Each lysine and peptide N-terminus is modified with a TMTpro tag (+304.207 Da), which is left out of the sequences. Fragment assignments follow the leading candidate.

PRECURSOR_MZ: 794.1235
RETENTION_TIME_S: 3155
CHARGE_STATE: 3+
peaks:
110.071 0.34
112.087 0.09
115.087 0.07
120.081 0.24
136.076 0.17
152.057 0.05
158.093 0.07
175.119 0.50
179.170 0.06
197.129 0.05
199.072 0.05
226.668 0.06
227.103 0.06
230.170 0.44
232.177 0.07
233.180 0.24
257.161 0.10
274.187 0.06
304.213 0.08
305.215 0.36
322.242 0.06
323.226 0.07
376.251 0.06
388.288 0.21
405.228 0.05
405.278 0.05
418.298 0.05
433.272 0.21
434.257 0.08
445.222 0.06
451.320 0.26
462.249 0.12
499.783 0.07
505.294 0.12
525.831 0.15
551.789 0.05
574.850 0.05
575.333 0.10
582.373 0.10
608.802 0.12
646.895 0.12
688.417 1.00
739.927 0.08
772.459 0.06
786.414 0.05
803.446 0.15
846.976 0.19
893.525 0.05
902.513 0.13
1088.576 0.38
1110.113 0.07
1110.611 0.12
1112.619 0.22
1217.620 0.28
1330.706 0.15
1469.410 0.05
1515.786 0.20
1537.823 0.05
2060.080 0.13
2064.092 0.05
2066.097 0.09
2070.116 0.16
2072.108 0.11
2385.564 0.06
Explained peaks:
m/z 175.119: y1 +R
m/z 274.187: y2 +V
m/z 405.228: y3 +M
m/z 462.249: y4 +G
m/z 575.333: y5 +I
m/z 688.417: y6 +L
m/z 803.446: y7 +D
m/z 902.513: y8 +V
m/z 1088.576: y10 +GE
m/z 1217.620: y11 +E
m/z 1330.706: y12 +I
m/z 1515.786: y14 +GQ
m/z 433.272: b1 +Q
m/z 525.831: b4++ +KGQ
m/z 582.373: b5++ +I
m/z 646.895: b6++ +E
m/z 739.927: b8++ +GE
m/z 846.976: b10++ +VD
m/z 158.093: y1-NH3
m/z 257.161: y2-NH3
m/z 445.222: y4-NH3
m/z 786.414: y7-NH3
m/z 405.278: a1
m/z 112.087: imm. R-NH3
m/z 305.215: tag ion
Proposed peptide: QKGQIEGEVDLIGMVR
Estimated probability: 99%
Also possible: none
PTMs: only the fixed ones
Calculated monoisotopic mass: 2379.3441 Da
Matched intensity: 52%
Bond coverage: 13 of 15
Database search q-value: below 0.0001
Protein match: Surfeit locus protein 1 (SURF1, Q15526)
Organism: Homo sapiens
Precursor neutral mass: 2379.349 Da
Stretches of unproven order: G3-Q4, G7-E8

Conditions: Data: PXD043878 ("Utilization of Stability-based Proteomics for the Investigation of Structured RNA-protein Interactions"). Taxon: Homo sapiens. Experimental condition: strain: LNCaP; material: nuclear lysate. Protease used: trypsin. Fragment spectra were generated by HCD and measured on Orbitrap Exploris 480.